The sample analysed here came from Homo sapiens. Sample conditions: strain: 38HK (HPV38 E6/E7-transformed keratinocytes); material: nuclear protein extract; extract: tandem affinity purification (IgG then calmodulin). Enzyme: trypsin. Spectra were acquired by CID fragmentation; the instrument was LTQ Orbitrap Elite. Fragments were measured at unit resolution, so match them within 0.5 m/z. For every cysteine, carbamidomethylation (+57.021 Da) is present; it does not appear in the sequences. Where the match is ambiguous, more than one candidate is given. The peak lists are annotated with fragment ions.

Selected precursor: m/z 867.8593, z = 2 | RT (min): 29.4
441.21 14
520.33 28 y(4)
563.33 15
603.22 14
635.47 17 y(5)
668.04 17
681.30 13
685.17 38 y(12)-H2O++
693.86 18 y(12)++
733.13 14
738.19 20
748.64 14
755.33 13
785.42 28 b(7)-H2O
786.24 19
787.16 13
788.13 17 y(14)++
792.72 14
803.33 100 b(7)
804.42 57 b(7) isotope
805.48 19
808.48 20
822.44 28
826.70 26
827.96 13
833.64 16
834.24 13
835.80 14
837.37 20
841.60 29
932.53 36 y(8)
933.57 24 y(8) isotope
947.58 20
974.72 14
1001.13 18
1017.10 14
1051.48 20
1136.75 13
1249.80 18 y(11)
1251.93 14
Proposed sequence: CTSHSETPTVDDEEK (very strong, 99%)
Modifications: only the fixed ones
Formula: C68H107N19O32S
Calculated mass: 1733.7050 Da
Precursor mass error: -0.6 ppm
Backbone bonds with an ion: 6 of 14
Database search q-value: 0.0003
From protein: Supervillin (SVIL, O95425)